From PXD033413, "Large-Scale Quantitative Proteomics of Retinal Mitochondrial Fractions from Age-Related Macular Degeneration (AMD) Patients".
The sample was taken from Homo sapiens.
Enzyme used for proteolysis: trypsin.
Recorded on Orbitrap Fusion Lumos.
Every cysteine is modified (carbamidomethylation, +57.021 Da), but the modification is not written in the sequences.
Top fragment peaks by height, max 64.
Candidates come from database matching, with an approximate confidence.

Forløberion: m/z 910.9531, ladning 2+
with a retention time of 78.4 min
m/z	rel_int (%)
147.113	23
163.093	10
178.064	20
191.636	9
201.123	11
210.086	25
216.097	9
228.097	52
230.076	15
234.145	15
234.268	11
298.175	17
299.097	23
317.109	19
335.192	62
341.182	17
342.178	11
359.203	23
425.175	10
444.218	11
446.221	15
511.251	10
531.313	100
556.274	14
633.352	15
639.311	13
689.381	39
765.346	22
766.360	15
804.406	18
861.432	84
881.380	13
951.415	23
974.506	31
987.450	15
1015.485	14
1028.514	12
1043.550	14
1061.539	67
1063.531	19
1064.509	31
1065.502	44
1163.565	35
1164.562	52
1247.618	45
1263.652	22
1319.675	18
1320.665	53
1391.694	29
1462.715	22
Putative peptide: GSTLSQWSLGN[Deamidated]GTPVTSK
How sure: very strong
PTMs: deamidation on N11 | Monoisotopic mass: 1819.8952 Da | Precursor error: -2.0 ppm | Cleavages seen: 12 of 17 | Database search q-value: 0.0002 | Neutral mass: 1819.892 Da
Peak annotations:
147.113,y(1)
234.145,y(2)
335.192,y(3)
531.313,y(5)
689.381,y(7)
804.406,y(8)
861.432,y(9)
974.506,y(10)
1061.539,y(11)
1247.618,y(12)
1462.715,y(14)
446.221,b(5)
1043.550,y(11)-H2O
228.097,b(3)-H2O
341.182,b(4)-H2O
556.274,b(6)-H2O
201.123,LS internal
216.097,SQ internal
230.076,GN[Deamidated]G internal
298.175,TPV internal